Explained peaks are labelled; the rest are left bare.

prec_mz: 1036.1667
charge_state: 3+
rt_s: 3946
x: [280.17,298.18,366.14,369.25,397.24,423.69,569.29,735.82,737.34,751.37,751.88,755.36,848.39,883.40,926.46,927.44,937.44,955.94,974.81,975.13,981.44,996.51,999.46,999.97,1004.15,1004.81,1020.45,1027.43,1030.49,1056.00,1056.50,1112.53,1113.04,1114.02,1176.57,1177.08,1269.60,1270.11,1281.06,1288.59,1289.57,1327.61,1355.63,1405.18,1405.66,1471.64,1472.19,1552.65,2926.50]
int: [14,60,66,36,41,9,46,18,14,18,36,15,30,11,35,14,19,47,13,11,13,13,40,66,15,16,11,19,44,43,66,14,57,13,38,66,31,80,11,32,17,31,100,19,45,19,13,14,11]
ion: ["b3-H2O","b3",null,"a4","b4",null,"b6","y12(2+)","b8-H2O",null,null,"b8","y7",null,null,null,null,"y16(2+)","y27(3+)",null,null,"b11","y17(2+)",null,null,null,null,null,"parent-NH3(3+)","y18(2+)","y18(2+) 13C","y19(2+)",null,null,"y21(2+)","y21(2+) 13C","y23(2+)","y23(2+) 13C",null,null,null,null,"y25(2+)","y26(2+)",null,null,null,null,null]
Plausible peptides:
1. PSLVGDGEGAILSPSQKPHIC[Carbamidomethyl]DHC[Carbamidomethyl]SAAFR (confidence 0.90)
Chemical formula: C132H208N40O43S2
Matched intensity: 59%
From protein: Zinc finger protein 281 (ZNF281, Q9Y2X9)
Precursor neutral mass: 3105.478 Da
Order not fixed by the main ion series: P1-S2, G5-D6, G7-E8, G9-A10, P14-K17, P18-D22, H23-R29

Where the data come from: The origin of the sample is Homo sapiens. Sample conditions: strain: U2OS; extract: His10-SUMO-2 conjugate purification (denaturing). The enzyme used for digestion was trypsin. Precursor fragmentation: HCD.